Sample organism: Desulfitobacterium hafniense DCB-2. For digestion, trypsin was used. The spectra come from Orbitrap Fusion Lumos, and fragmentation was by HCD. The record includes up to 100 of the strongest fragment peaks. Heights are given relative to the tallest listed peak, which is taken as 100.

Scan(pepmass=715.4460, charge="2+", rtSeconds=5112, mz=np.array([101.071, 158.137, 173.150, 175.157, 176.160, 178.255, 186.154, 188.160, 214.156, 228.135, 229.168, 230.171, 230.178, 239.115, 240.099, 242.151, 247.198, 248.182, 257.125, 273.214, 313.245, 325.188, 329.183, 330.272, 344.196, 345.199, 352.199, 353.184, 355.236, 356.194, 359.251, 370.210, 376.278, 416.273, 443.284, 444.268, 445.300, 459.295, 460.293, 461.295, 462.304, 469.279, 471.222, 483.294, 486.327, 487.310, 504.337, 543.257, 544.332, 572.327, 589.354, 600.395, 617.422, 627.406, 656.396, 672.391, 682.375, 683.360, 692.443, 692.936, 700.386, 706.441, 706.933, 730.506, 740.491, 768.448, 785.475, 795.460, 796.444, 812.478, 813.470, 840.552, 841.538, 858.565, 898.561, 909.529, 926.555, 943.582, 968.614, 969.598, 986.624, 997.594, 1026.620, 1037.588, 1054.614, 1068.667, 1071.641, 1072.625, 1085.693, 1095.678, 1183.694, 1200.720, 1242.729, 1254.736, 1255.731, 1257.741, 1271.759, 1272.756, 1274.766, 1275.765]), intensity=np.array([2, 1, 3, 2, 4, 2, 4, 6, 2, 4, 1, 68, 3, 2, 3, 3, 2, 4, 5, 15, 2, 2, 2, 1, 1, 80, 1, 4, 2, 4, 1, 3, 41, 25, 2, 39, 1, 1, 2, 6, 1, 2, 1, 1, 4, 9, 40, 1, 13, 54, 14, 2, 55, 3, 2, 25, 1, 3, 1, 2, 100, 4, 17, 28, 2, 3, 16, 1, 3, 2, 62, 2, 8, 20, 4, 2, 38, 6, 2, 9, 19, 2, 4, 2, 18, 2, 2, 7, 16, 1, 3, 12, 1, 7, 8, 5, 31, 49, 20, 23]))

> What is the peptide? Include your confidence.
{"[+229.1629]-DVQQILQK[+229.1629]": "firm"}

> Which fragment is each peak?
101.071 (imm(Q)), 214.156 (internal QI-CO), 228.135 (internal VQ), 230.171 (intact tag), 242.151 (internal QI), 257.125 (internal QQ), 345.199 (b1), 355.236 (internal QIL), 356.194 (internal VQQ), 359.251 (y1-NH3), 370.210 (internal QQI), 376.278 (y1), 416.273 (a2), 444.268 (b2), 469.279 (internal VQQI), 483.294 (internal QQIL), 486.327 (y2-H2O), 487.310 (y2-NH3), 504.337 (y2), 544.332 (a3), 572.327 (b3), 600.395 (y3-NH3), 617.422 (y3), 672.391 (a4), 682.375 (b4-H2O), 683.360 (b4-NH3), 700.386 (b4), 706.441 (parent-H2O²⁺), 706.933 (parent-NH3²⁺), 730.506 (y4), 785.475 (a5), 795.460 (b5-H2O), 796.444 (b5-NH3), 813.470 (b5), 841.538 (y5-NH3), 858.565 (y5), 898.561 (a6), 909.529 (b6-NH3), 926.555 (b6), 969.598 (y6-NH3), 986.624 (y6), 1026.620 (a7), 1037.588 (b7-NH3), 1054.614 (b7), 1068.667 (y7-NH3), 1085.693 (y7)

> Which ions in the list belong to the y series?
y1, y2, y3, y4, y5, y6 and y7.

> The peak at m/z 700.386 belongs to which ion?
m/z 700.386 is due to b4, that is, the first 4 residues (DVQQ), charge 1+.

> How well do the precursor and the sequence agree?
The mass error is +4.8 ppm, as the calculated m/z is 715.4426.